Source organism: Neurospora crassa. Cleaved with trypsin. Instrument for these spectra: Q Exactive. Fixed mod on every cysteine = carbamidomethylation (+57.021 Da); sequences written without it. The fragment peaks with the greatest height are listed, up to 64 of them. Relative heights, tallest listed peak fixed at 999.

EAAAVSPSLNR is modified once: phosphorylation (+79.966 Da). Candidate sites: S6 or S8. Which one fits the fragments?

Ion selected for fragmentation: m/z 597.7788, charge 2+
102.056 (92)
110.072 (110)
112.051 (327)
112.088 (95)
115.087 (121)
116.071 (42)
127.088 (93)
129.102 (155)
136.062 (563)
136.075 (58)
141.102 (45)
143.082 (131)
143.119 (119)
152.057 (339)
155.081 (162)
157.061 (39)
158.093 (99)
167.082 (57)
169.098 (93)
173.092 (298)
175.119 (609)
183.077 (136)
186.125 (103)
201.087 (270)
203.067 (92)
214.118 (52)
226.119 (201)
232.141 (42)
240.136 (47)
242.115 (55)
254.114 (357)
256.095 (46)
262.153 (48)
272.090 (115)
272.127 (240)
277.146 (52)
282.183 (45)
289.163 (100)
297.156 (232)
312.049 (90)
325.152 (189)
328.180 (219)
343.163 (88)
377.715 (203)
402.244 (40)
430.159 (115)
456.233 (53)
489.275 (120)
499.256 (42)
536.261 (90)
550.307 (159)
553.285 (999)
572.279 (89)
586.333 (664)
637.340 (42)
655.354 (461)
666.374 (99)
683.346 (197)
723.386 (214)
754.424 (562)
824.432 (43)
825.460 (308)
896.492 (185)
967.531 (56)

Localization to S6 is in line with y4 at 489.275 and y5 at 586.333; localization to S8 is not. The modified site is S6, giving EAAAVS(+79.97)PSLNR.

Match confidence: high
Assignments:
102.056,a1
112.088,imm(R-NH3)
115.087,int. AA-CO
143.082,int. AA
158.093,y1-NH3
173.092,a2
175.119,y1
183.077,b2-H2O
201.087,b2
214.118,int. AAA
254.114,b3-H2O
272.127,b3
289.163,y2
325.152,b4-H2O
328.180,y6-H3PO4²⁺
343.163,b4
377.715,y7-H3PO4²⁺
402.244,y3
489.275,y4
586.333,y5
655.354,y6-H3PO4
754.424,y7-H3PO4
825.460,y8-H3PO4
896.492,y9-H3PO4
967.531,y10-H3PO4